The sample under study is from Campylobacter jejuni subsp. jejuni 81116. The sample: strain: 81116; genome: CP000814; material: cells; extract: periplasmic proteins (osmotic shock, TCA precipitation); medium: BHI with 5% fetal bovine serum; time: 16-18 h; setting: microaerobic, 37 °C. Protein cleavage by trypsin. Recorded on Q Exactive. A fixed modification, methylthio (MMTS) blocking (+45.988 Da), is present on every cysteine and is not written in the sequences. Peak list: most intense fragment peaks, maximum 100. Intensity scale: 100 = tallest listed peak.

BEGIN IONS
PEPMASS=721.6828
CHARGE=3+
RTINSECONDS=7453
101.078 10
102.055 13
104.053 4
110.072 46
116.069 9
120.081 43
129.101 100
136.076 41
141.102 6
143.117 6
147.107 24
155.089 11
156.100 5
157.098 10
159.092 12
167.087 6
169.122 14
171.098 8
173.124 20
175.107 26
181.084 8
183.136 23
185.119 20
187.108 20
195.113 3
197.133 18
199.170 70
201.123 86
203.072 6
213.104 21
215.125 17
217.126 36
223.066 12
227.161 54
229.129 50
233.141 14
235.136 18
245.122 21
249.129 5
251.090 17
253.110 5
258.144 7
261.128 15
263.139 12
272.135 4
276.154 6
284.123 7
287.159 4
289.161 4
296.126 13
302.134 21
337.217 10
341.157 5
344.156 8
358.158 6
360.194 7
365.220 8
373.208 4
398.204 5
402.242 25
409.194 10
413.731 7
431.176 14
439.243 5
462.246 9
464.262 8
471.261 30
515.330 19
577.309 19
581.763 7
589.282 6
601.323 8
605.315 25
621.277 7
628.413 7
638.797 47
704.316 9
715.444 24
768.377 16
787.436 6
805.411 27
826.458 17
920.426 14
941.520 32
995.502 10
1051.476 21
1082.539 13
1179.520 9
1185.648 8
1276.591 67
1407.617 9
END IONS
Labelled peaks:
m/z 464.262: y_4
m/z 601.323: y_5
m/z 805.411: y_7
m/z 920.426: y_8
m/z 1051.476: y_9
m/z 1179.520: y_10
m/z 1276.591: y_11
m/z 638.797: y_11 2+
m/z 1407.617: y_12
m/z 704.316: y_12 2+
m/z 229.129: y_2-NH3
m/z 581.763: y_10-NH3 2+
m/z 284.123: int VSD-H2O
m/z 302.134: int VSD
m/z 431.176: int SDVE
m/z 102.055: Imm-E
m/z 104.053: Imm-M
m/z 110.072: Imm-H
m/z 120.081: Imm-F
Rank 1: IIVSDVEMPQMDGFHFAAR
Confidence in the match: highly likely
Runners-up: none
PTMs: none; Elemental formula: C96H147N25O28S2; Theoretical neutral mass: 2162.0289 Da; Precursor mass error: -1.1 ppm; Explained intensity: 26%; Cleavages seen: 8 of 18; Measured neutral mass: 2162.027 Da